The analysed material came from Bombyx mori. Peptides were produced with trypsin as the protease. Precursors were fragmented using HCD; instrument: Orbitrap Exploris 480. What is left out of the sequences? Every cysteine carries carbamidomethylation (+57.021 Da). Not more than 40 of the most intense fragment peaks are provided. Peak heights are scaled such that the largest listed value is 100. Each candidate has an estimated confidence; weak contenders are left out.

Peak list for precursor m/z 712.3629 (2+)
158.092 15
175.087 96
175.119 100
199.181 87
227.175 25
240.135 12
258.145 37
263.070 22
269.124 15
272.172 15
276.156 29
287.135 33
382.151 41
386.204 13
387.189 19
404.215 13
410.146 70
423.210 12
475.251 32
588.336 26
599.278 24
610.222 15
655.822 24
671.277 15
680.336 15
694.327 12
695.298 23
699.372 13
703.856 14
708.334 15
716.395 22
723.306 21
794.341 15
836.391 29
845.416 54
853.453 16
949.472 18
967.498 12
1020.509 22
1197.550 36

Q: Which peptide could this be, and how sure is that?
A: LLDDNHQLAQEK
Confidence: very strong
Runners-up: none

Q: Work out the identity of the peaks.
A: 199.181: a2, 227.175: b2, 258.145: y2-18, 276.156: y2, 386.204: y3-18, 387.189: y3-17, 404.215: y3, 475.251: y4, 588.336: y5, 599.278: y10(2+), 655.822: y11(2+), 680.336: a6, 699.372: y6-17, 703.856: p-17(2+), 708.334: b6, 716.395: y6, 836.391: b7, 853.453: y7, 949.472: b8, 967.498: y8, 1020.509: b9, 1197.550: y10